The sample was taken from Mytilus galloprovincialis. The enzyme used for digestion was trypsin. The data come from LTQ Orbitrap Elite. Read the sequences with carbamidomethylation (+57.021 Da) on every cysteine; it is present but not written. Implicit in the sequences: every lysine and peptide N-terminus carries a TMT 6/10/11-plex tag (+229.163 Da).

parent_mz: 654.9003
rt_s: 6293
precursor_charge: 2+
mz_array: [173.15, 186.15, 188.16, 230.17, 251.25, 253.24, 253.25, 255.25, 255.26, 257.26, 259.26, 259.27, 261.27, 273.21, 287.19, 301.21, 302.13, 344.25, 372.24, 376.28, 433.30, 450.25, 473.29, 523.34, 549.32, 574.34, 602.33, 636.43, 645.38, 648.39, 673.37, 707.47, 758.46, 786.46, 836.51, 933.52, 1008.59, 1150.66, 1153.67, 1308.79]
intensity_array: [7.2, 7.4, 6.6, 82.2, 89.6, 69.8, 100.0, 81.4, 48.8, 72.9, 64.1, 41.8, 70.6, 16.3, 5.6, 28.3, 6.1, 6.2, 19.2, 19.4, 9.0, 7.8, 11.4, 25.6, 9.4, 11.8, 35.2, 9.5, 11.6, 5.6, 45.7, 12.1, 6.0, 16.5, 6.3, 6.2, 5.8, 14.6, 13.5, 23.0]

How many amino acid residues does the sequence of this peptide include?
It contains 8 residues.

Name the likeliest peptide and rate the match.
AATEAIFK
Posterior probability: 99%

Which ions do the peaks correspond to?
230.17 tag ion, 673.37 b5, 602.33 b4, 301.21 b1, 523.34 y2, 1308.79 precursor, 376.28 y1, 372.24 b2, 786.46 b6, 273.21 a1, 707.47 y4, 574.34 a4, 645.38 a5, 473.29 b3, 636.43 y3, 836.51 y5, 933.52 b7, 344.25 a2, 302.13 ATE internal, 758.46 a6, 1008.59 y7

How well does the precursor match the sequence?
The mass error is +0.4 ppm, as the calculated m/z is 654.9000.

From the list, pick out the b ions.
b1, b2, b3, b4, b5, b6 and b7.